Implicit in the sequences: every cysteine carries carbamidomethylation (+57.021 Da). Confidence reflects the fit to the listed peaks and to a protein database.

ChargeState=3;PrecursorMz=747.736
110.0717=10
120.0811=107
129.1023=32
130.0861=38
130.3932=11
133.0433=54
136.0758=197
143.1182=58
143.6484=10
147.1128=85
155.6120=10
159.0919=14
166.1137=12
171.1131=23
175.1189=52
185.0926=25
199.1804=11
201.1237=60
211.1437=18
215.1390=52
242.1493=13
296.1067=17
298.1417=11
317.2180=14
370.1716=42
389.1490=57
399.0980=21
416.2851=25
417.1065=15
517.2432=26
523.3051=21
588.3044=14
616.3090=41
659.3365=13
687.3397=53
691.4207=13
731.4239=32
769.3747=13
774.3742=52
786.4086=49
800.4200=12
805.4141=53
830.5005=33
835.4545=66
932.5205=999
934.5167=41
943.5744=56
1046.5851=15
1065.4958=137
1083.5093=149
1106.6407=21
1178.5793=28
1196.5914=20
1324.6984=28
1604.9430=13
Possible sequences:
1. LGSGSFGSVYAGILPSGQFVAVK (confidence 90%)
PTMs: none
Formula: C104H161N25O30
Matched intensity: 70%
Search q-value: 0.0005
Source protein: Protein kinase, putative (Tb10.61.1880, Q388C6)
Location: 22-44
Neutral mass: 2240.186 Da
Peak labels:
immonium F: 120.0811
y1-H2O+: 129.1023
y1-NH3+: 130.0861
immonium Y: 136.0758
a2+: 143.1182
y1+: 147.1128
b2+: 171.1131
int(PS): 185.0926
int(LP): 211.1437
int(AGI): 242.1493
y3+: 317.2180
int(PSGQ): 370.1716
y4+: 416.2851
int(PSGQF): 517.2432
y10++: 523.3051
int(PSGQFV): 616.3090
y6+: 691.4207
b9-H2O+: 774.3742
y9+: 932.5205
b12-H2O+: 1065.4958
b12+: 1083.5093
b13-H2O+: 1178.5793
b13+: 1196.5914

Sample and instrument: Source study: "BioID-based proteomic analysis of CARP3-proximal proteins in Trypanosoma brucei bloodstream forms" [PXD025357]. The sample comes from Trypanosoma brucei. The sample: material: cells; time: bloodstream form. Enzymatic digestion was performed using trypsin. Mass spectrometer used: Q Exactive. Where isotope peaks gave a fragment's charge, it was converted to its singly charged m/z.